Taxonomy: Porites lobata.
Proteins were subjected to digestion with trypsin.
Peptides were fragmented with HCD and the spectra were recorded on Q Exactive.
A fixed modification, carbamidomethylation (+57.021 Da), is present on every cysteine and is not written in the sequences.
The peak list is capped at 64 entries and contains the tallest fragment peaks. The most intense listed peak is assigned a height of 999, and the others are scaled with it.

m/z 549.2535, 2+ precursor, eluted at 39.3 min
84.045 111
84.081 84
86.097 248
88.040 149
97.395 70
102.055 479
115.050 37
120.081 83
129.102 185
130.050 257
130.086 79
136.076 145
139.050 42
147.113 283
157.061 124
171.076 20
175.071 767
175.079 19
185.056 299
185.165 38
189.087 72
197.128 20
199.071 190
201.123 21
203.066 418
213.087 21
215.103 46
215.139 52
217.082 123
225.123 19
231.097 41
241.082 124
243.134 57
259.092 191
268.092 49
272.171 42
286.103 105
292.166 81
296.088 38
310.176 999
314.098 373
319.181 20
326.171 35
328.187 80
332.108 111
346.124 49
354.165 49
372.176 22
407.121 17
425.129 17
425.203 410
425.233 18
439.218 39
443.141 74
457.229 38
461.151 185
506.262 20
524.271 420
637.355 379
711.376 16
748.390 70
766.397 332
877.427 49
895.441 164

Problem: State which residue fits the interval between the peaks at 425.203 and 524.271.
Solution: The match is valine (V): gap 99.068, residue mass 99.068.

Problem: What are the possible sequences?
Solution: DSEEIVDYK
Confidence: confident, 99%

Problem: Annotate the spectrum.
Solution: 84.045 E-H2O immonium, 84.081 K-NH3 immonium, 86.097 L/I immonium, 88.040 a1, 102.055 E immonium, 129.102 y1-H2O, 130.086 y1-NH3, 136.076 Y immonium, 147.113 y1, 175.071 a2, 185.056 b2-H2O, 189.087 int. SE-CO, 199.071 int. SE-H2O, 203.066 b2, 215.103 int. VD, 215.139 int. EI-CO, 217.082 int. SE, 225.123 int. EI-H2O, 231.097 int. EE-CO, 241.082 int. EE-H2O, 243.134 int. EI, 259.092 int. EE, 292.166 y2-H2O, 310.176 y2, 314.098 b3-H2O, 319.181 y5++, 328.187 int. IVD, 332.108 b3, 346.124 int. SEE, 354.165 int. EEI-H2O, 372.176 int. EEI, 425.203 y3, 439.218 y7-H2O++, 443.141 b4-H2O, 457.229 int. EIVD, 461.151 b4, 506.262 y4-H2O, 524.271 y4, 637.355 y5, 748.390 y6-H2O, 766.397 y6, 877.427 y7-H2O, 895.441 y7

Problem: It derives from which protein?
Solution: Protein disulfide-isomerase (PLOB_00012322, A0ABN8QYD3), residues 451 to 459.

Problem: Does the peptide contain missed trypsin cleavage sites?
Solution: None.

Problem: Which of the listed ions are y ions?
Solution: y1, y2, y3, y4, y5, y6 and y7.

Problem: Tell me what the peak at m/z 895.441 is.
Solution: The peak at m/z 895.441 comes from y7, that is, the last 7 residues (EEIVDYK), charge 1+.